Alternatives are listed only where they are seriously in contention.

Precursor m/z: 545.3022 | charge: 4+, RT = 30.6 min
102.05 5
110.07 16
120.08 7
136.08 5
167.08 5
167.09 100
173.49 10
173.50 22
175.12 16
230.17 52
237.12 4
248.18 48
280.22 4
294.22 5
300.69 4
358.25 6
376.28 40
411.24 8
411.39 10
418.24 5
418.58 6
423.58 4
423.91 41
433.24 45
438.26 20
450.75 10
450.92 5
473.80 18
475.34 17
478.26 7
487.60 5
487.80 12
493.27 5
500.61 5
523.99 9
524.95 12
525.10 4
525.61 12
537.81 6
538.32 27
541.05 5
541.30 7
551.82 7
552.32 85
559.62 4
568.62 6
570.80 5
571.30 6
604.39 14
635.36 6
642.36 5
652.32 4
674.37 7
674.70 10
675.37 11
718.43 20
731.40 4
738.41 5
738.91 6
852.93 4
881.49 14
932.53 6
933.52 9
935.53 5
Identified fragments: 102.05 is E immonium, 110.07 is H immonium, 136.08 is Y immonium, 230.17 is tag ion, 294.22 is b1(2+), 358.25 is b2(2+), 376.28 is y1, 433.24 is b6(3+), 438.26 is b3(2+), 475.34 is y2, 487.80 is b4(2+), 525.61 is b8(3+), 541.05 is prec-17(4+), 541.30 is prec-17(4+) iso1, 552.32 is b5(2+), 568.62 is b9(3+), 604.39 is y3, 718.43 is y4, 881.49 is y5
Best hit: (tmt)-K(tmt)QC(cam)VEH(cam)YNEVK(tmt)
Certainty: good
Mods: a TMT 6/10/11-plex tag on the N-terminus, a TMT 6/10/11-plex tag on K1, carbamidomethylation on C3, carbamidomethylation on H6 and a TMT 6/10/11-plex tag on K11
Error: -3.4 ppm
Intensity explained: 43%
Precursor neutral mass: 2177.180 Da

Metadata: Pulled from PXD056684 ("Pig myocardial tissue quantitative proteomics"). The origin of the sample is Sus scrofa domesticus. Conditions of this sample: strain: Large White; material: myocardial tissue. Cleavage enzyme: trypsin. Setup: Orbitrap Fusion, HCD.